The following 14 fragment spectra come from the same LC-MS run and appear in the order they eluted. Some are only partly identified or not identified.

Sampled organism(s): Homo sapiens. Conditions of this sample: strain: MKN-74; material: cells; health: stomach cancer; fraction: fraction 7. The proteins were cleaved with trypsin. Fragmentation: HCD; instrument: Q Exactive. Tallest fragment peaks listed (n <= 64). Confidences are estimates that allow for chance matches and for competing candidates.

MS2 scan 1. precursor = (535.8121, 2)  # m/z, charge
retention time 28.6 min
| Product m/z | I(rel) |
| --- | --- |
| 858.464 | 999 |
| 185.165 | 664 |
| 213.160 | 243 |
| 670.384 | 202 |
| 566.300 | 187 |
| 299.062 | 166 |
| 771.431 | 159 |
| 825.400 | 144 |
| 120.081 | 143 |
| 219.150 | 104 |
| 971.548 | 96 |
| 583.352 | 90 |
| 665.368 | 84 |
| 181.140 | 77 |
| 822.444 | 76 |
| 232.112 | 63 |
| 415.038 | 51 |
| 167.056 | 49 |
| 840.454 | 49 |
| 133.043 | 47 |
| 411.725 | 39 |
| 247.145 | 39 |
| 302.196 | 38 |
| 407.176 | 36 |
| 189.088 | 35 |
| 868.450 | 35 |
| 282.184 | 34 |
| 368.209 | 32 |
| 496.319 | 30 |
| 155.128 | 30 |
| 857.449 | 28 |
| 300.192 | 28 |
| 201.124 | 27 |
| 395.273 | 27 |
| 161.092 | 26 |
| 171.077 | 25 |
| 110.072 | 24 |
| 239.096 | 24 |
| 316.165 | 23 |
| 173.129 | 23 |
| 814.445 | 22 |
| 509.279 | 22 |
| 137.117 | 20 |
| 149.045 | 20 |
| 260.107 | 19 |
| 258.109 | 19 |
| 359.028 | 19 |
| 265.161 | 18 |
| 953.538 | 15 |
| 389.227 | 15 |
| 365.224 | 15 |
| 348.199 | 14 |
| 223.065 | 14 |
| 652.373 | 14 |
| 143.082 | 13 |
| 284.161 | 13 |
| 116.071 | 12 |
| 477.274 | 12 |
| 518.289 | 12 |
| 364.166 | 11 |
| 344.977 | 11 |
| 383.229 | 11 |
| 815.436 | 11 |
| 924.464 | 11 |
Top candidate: VLSTSSTLTR[Label:13C(6)] - confident
PTMs: a heavy SILAC label on R10 | Chemical formula: C38[13C]6H81N13O17 | Precursor mass error: +2.0 ppm | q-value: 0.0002 | Protein match: Integrin beta-4 (ITGB4, P16144)
What each peak is:
mz,ion
161.09,ST-CO internal
171.08,ST-H2O internal
173.13,LS-CO internal
181.14,y1+
185.17,a2+
189.09,ST internal
201.12,LS internal
213.16,b2+
265.16,y2-NH3+
282.18,y2+
300.19,b3+
383.23,b4-H2O+
395.27,y3+
477.27,y9-H2O++
496.32,y4+
583.35,y5+
652.37,y6-H2O+
670.38,y6+
771.43,y7+
840.45,y8-H2O+
858.46,y8+
953.54,y9-H2O+
971.55,y9+

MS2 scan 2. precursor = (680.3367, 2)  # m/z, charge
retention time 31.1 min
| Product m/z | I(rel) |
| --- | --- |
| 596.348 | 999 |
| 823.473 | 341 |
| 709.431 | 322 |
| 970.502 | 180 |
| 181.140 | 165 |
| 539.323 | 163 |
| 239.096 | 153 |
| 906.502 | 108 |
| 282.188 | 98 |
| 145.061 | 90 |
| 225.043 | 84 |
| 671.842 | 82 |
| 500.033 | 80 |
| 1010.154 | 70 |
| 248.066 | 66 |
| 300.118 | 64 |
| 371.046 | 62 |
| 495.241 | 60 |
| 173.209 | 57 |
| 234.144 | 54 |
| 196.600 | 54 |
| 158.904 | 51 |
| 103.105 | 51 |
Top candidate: SGSGTM[Oxidation]NLGGSLTR[Label:13C(6)] - confident
PTMs: oxidation on M6 and a heavy SILAC label on R14 | Chemical formula: C46[13C]6H92N18O22S | Precursor mass error: +2.4 ppm | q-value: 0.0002 | Protein match: F-actin-capping protein subunit beta (CAPZB, P47756)
What each peak is:
mz,ion
145.06,b2+
181.14,y1+
282.19,y2+
539.32,y5+
596.35,y6+
709.43,y7+
823.47,y8+
970.50,y9+

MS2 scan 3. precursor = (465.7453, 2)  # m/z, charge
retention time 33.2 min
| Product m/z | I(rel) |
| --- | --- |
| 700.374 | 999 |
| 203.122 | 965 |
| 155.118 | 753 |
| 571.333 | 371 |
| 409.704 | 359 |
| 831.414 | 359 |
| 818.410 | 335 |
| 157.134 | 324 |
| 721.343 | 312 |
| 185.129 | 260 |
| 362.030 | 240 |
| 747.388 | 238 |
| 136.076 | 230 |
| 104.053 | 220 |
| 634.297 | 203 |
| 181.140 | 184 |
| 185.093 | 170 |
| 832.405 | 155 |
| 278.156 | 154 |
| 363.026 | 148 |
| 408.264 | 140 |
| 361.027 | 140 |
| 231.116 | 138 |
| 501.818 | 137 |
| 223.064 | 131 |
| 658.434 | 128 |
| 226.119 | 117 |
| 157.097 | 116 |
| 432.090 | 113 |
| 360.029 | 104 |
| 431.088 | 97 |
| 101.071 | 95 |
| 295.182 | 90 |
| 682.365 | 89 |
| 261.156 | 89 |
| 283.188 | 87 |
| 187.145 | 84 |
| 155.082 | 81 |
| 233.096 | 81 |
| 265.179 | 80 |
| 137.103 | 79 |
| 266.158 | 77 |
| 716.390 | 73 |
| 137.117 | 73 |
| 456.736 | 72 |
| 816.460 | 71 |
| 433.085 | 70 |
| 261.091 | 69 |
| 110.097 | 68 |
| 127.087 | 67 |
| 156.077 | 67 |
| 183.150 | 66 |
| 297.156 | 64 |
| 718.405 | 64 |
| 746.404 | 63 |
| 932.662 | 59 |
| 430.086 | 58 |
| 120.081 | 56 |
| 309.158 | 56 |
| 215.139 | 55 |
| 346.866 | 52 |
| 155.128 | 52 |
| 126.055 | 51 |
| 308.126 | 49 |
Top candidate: VMEYINR[Label:13C(6)] - confident
PTMs: a heavy SILAC label on R7 | Chemical formula: C34[13C]6H65N11O12S | Precursor mass error: +2.6 ppm | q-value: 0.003 | Protein match: Clathrin heavy chain 1 (CLTC, Q00610)
What each peak is:
mz,ion
104.05,imm(M)
136.08,imm(Y)
181.14,y1+
203.12,a2+
231.12,b2+
278.16,y2-NH3+
295.18,y2+
408.26,y3+
456.74,parent-H2O++
571.33,y4+
682.37,y5-H2O+
700.37,y5+
831.41,y6+

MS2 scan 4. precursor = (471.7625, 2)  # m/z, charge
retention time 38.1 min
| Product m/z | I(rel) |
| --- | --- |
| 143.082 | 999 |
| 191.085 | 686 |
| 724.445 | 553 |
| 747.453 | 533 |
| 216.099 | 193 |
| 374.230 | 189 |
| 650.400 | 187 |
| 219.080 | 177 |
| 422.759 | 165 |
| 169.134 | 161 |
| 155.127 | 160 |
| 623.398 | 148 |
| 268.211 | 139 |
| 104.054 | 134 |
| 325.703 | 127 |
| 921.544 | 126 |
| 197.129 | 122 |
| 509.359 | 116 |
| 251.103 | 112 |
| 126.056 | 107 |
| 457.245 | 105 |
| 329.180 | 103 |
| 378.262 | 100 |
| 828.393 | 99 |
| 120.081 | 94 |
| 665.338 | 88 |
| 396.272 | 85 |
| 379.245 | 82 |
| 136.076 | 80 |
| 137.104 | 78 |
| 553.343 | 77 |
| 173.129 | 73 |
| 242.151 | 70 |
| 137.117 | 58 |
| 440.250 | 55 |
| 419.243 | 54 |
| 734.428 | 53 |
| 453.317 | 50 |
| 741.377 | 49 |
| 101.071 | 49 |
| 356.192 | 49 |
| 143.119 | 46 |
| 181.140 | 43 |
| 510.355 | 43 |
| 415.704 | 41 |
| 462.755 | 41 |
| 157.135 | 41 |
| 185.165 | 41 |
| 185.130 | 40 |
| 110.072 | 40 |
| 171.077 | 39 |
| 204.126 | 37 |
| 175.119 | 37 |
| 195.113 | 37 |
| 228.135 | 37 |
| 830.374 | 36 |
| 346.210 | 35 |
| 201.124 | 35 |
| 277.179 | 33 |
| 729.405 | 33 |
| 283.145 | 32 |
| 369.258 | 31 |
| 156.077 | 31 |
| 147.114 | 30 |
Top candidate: SMTNLQIK[Label:13C(6)15N(2)] - confident
PTMs: a heavy SILAC label on K8 | Chemical formula: C33[13C]6H71N9[15N]2O13S | Precursor mass error: +0.9 ppm | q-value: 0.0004 | Protein match: ATP-dependent RNA helicase DDX19A (DDX19A, Q9NUU7)
What each peak is:
mz,ion
101.07,imm(Q)
104.05,imm(M)
137.12,y1-H2O+
155.13,y1+
191.09,a2+
219.08,b2+
268.21,y2+
329.18,TNL internal
356.19,NLQ internal
378.26,y3-H2O+
379.25,y3-NH3+
396.27,y3+
419.24,y7-H2O++
457.25,TNLQ internal
462.76,parent-H2O++
509.36,y4+
623.40,y5+
724.45,y6+

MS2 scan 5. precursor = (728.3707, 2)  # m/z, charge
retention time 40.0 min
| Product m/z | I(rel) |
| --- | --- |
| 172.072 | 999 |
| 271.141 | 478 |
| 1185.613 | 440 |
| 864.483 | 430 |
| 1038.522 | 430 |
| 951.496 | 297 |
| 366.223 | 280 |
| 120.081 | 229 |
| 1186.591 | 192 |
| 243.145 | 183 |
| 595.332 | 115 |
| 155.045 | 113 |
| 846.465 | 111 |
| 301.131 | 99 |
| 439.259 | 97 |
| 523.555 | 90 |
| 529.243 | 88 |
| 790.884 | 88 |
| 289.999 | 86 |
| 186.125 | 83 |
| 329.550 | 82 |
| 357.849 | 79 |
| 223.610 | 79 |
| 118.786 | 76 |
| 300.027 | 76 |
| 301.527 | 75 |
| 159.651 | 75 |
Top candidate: GNVFSSPTAAGTPNK[Label:13C(6)15N(2)] - confident
PTMs: a heavy SILAC label on K15 | Chemical formula: C56[13C]6H98N16[15N]2O22 | Precursor mass error: +1.6 ppm | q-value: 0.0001 | Protein match: Caldesmon (CALD1, Q05682)
What each peak is:
mz,ion
120.08,imm(F)
155.05,b2-NH3+
172.07,b2+
243.15,a3+
271.14,b3+
366.22,y3+
595.33,y6+
846.47,y9-H2O+
864.48,y9+
951.50,y10+
1038.52,y11+
1185.61,y12+

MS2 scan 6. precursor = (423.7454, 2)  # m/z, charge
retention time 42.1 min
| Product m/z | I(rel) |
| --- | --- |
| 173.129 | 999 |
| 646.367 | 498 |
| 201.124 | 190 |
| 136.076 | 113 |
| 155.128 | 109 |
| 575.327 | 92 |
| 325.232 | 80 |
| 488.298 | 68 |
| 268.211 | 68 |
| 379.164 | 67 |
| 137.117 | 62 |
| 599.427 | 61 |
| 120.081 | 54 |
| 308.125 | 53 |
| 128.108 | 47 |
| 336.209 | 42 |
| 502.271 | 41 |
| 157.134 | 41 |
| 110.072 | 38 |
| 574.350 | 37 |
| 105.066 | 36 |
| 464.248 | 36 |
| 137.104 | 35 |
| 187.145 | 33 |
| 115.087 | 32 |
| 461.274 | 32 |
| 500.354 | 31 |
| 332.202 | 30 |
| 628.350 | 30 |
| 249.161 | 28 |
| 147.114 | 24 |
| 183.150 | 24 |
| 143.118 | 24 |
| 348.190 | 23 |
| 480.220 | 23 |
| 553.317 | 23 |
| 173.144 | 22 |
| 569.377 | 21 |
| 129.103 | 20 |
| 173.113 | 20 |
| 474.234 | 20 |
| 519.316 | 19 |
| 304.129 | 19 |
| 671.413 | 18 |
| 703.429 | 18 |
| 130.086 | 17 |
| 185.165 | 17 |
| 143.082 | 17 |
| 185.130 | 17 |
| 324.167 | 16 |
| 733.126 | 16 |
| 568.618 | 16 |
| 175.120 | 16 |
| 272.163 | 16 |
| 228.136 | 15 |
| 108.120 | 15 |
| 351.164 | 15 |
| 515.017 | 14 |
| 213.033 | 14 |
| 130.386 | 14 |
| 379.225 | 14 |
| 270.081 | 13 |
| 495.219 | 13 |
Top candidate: SLASYGLK[Label:13C(6)15N(2)] - confident
PTMs: a heavy SILAC label on K8 | Chemical formula: C32[13C]6H63N7[15N]2O12 | Precursor mass error: +2.9 ppm | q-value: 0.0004 | Protein match: Protein DDI1 homolog 2 (DDI2, Q5TDH0)
What each peak is:
mz,ion
136.08,imm(Y)
137.12,y1-H2O+
155.13,y1+
157.13,LA-CO internal
173.13,a2+
185.13,LA internal
201.12,b2+
268.21,y2+
272.16,b3+
308.13,SYG internal
325.23,y3+
379.16,ASYG internal
488.30,y4+
575.33,y5+
628.35,y6-H2O+
646.37,y6+

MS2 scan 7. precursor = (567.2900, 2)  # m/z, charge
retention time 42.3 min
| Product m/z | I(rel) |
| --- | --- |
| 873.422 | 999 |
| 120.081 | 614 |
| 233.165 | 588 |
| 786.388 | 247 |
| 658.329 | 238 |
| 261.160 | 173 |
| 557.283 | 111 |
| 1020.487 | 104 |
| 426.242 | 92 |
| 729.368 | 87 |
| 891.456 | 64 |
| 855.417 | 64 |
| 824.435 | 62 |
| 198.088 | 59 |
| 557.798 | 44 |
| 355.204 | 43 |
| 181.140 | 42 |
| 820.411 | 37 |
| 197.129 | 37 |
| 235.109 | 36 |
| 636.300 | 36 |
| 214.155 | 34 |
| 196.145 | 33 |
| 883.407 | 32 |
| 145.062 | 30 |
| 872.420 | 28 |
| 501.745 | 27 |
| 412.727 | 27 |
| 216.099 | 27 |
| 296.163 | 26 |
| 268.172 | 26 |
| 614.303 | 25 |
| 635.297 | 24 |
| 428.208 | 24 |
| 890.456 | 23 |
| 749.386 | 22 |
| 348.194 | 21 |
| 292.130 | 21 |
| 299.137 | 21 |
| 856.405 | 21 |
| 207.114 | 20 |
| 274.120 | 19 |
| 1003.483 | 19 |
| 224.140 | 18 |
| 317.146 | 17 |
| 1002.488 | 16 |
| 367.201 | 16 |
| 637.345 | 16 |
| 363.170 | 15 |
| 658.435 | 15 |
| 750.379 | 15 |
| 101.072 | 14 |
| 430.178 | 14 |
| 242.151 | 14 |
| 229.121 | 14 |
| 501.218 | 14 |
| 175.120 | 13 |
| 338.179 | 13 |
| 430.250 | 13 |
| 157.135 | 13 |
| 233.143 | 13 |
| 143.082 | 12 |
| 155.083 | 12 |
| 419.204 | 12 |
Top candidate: LFSGATMASSR[Label:13C(6)] - confident
PTMs: a heavy SILAC label on R11 | Chemical formula: C41[13C]6H78N14O16S | Precursor mass error: +1.1 ppm | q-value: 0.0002 | Protein match: Mitochondrial dicarboxylate carrier (SLC25A10, Q9UBX3)
What each peak is:
mz,ion
120.08,imm(F)
145.06,SG internal
181.14,y1+
198.09,SGA-H2O internal
207.11,FS-CO internal
216.10,SGA internal
233.17,a2+
235.11,FS internal
261.16,b2+
268.17,y2+
274.12,FSG-H2O internal
292.13,FSG internal
317.15,SGAT internal
338.18,y3-NH3+
348.19,b3+
355.20,y3+
363.17,FSGA internal
426.24,y4+
428.21,y9-H2O++
501.75,y10-H2O++
557.28,y5+
658.33,y6+
729.37,y7+
786.39,y8+
855.42,y9-H2O+
873.42,y9+
1002.49,y10-H2O+
1003.48,y10-H2O+ iso1
1020.49,y10+

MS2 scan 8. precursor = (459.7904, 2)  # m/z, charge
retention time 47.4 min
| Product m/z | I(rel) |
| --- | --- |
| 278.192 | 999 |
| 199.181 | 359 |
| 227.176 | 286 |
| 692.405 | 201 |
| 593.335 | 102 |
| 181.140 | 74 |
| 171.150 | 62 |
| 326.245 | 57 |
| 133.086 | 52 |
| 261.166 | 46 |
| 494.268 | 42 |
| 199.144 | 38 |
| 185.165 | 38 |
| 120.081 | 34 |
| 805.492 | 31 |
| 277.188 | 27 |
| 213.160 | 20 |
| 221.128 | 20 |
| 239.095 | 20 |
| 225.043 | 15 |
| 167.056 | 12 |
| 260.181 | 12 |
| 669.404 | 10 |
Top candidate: LLVVTDPR[Label:13C(6)] - confident
PTMs: a heavy SILAC label on R8 | Chemical formula: C35[13C]6H73N11O12 | Precursor mass error: +2.3 ppm | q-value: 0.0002
What each peak is:
mz,ion
171.15,VV-CO internal
181.14,y1+
185.17,LV-CO internal
199.14,VV internal
199.18,a2+
213.16,LV internal
227.18,b2+
260.18,y2-H2O+
261.17,y2-NH3+
278.19,y2+
326.25,b3+
494.27,y4+
593.34,y5+
692.41,y6+
805.49,y7+

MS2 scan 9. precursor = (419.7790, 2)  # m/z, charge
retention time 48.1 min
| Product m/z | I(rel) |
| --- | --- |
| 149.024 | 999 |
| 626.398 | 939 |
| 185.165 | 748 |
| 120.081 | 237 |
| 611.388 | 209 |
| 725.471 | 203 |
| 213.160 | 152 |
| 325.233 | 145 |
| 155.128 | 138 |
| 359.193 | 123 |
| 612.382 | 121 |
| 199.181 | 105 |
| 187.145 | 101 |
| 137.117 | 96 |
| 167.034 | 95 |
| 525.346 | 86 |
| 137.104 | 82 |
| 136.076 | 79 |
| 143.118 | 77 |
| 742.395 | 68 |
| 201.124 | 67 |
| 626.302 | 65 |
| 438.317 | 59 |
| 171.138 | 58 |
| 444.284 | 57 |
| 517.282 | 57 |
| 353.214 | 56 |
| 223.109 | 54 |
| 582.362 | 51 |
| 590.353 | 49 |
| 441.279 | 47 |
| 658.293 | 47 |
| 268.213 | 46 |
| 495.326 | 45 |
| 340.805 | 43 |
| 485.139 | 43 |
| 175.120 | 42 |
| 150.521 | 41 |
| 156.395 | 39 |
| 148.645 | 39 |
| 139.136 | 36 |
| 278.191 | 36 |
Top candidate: IVTSLGLK[Label:13C(6)15N(2)] - confident
PTMs: a heavy SILAC label on K8 | Chemical formula: C32[13C]6H71N7[15N]2O11 | Precursor mass error: +2.3 ppm | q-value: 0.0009 | Protein match: Elongation factor-like GTPase 1 (EFL1, Q7Z2Z2)
What each peak is:
mz,ion
137.12,y1-H2O+
155.13,y1+
185.17,a2+
201.12,VT internal
213.16,b2+
268.21,y2+
325.23,y3+
359.19,TSLG internal
438.32,y4+
525.35,y5+
626.40,y6+
725.47,y7+

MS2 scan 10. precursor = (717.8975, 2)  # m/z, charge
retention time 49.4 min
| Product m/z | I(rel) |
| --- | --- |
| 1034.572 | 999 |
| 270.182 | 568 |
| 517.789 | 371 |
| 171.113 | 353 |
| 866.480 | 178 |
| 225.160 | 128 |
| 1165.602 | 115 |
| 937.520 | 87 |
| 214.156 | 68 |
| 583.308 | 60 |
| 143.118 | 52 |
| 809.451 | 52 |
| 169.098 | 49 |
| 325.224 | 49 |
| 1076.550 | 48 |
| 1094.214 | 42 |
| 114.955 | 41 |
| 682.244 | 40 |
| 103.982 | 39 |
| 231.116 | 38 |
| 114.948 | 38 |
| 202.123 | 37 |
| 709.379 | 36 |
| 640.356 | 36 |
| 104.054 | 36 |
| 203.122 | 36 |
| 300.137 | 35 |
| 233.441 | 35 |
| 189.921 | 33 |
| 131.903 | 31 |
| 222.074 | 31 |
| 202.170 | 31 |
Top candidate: VAVMPAGSQQVSVR[Label:13C(6)] - fairly confident
PTMs: a heavy SILAC label on R14 | Chemical formula: C54[13C]6H105N19O19S | Precursor mass error: +3.4 ppm | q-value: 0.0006 | Protein match: Starch-binding domain-containing protein 1 (STBD1, O95210)
What each peak is:
mz,ion
104.05,imm(M)
143.12,a2+
169.10,PA internal
171.11,b2+
203.12,VM-CO internal
231.12,VM internal
270.18,b3+
300.14,MPA internal
517.79,y10++
583.31,y11++
709.38,parent-NH3++
809.45,y7+
866.48,y8+
937.52,y9+
1034.57,y10+
1165.60,y11+

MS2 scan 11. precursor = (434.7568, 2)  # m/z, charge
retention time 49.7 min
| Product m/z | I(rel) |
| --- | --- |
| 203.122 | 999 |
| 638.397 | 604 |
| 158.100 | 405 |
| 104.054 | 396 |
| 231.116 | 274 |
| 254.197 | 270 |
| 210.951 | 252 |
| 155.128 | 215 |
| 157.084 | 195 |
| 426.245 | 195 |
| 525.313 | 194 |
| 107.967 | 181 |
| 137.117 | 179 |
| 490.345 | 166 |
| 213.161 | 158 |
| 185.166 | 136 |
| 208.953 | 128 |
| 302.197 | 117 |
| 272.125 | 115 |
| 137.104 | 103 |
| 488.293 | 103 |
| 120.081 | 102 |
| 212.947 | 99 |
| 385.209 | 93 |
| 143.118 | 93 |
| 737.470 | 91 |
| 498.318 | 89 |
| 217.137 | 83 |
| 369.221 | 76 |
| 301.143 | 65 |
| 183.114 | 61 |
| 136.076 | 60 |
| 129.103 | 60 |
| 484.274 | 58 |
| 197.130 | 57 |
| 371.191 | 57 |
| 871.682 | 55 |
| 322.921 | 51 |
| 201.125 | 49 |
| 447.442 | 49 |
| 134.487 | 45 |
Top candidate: MVLVGDVK[Label:13C(6)15N(2)] - confident
PTMs: a heavy SILAC label on K8 | Chemical formula: C32[13C]6H69N7[15N]2O11S | Precursor mass error: +1.3 ppm | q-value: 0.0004
What each peak is:
mz,ion
104.05,imm(M)
137.12,y1-H2O+
155.13,y1+
185.17,VL-CO internal
203.12,a2+
213.16,VL internal
231.12,b2+
254.20,y2+
272.13,VGD internal
369.22,y3+
371.19,VGDV internal
385.21,LVGD internal
426.25,y4+
525.31,y5+
638.40,y6+
737.47,y7+

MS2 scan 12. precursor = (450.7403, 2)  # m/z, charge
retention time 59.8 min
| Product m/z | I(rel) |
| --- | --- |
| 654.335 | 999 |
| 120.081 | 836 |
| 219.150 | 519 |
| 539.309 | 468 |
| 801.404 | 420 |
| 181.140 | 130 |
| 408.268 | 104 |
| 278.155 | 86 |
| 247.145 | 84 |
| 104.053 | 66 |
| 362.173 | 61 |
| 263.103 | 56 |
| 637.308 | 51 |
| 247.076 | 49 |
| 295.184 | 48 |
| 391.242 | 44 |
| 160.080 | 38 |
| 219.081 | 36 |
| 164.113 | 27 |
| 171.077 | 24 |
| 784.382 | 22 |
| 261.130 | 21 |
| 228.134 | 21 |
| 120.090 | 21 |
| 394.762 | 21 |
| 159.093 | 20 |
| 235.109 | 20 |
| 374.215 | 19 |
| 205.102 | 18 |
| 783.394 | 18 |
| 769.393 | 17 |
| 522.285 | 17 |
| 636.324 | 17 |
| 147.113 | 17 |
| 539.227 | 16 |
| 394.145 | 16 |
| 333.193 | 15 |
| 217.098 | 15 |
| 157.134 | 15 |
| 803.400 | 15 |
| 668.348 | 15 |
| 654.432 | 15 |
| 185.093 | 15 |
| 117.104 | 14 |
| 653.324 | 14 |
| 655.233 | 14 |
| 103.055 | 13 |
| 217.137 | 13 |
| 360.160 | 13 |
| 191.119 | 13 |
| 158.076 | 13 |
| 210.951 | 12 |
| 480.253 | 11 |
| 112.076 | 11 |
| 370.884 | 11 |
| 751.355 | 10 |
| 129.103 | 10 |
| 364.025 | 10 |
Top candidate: VFDMLNR[Label:13C(6)] - confident
PTMs: a heavy SILAC label on R7 | Chemical formula: C33[13C]6H63N11O11S | Precursor mass error: +3.3 ppm | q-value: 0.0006
What each peak is:
mz,ion
104.05,imm(M)
120.08,imm(F)
164.11,y1-NH3+
181.14,y1+
219.08,DM-CO internal
219.15,a2+
228.13,LN internal
235.11,FD-CO internal
247.08,DM internal
247.15,b2+
263.10,FD internal
278.16,y2-NH3+
295.18,y2+
360.16,DML internal
362.17,b3+
391.24,y3-NH3+
394.15,FDM internal
408.27,y3+
522.29,y4-NH3+
539.31,y4+
636.32,y5-H2O+
637.31,y5-NH3+
654.34,y5+
783.39,y6-H2O+
784.38,y6-NH3+
801.40,y6+

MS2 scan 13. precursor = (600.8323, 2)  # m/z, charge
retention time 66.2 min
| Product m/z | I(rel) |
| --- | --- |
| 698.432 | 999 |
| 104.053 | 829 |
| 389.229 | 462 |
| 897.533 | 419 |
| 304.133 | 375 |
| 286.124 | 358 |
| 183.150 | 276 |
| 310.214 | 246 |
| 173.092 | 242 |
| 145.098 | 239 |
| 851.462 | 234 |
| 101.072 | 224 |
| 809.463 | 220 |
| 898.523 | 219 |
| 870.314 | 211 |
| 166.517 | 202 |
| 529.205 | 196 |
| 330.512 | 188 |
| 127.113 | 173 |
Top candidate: ATMAQPLVFSK[Label:13C(6)15N(2)] - leaning
What each peak is:
mz,ion
101.07,imm(Q)
104.05,imm(M)
145.10,a2+
173.09,b2+
286.12,b3-H2O+
304.13,b3+
310.21,PLV internal
389.23,y3+
698.43,y6+
809.46,y7-NH3+
897.53,y8+

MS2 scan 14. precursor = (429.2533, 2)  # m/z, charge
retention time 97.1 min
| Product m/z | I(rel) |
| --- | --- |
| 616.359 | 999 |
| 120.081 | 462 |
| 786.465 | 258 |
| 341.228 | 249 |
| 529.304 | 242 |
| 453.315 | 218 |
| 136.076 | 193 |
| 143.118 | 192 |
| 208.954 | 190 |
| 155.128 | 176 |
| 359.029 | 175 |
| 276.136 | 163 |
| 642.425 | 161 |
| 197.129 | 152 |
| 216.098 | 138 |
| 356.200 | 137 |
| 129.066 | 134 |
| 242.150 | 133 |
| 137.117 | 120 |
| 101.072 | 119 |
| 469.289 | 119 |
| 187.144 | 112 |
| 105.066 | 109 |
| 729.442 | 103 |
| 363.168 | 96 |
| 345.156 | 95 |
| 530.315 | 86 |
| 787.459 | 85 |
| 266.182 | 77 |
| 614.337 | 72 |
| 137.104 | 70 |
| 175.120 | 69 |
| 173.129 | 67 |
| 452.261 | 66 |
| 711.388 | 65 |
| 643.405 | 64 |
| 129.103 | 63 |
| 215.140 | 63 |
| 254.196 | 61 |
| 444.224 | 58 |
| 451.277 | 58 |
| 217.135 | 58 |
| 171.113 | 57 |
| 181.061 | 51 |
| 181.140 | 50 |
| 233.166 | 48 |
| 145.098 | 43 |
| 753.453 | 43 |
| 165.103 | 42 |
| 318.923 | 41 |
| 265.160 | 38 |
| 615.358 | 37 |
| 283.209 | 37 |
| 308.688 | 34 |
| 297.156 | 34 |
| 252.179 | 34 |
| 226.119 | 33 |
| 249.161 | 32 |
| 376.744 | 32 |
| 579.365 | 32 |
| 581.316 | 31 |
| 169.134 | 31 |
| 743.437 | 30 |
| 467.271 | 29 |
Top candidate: AGIFQSVK[Label:13C(6)15N(2)] - confident
PTMs: a heavy SILAC label on K8 | Chemical formula: C33[13C]6H64N8[15N]2O11 | Precursor mass error: +2.6 ppm | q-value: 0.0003 | Protein match: Cytochrome c oxidase subunit 6C (COX6C, P09669)
What each peak is:
mz,ion
101.07,a2+
120.08,imm(F)
129.07,b2+
137.12,y1-H2O+
143.12,GI-CO internal
155.13,y1+
171.11,GI internal
216.10,QS internal
242.15,b3+
254.20,y2+
276.14,FQ internal
341.23,y3+
345.16,FQS-H2O internal
363.17,FQS internal
451.28,y4-H2O+
452.26,y4-NH3+
469.29,y4+
616.36,y5+
729.44,y6+
786.47,y7+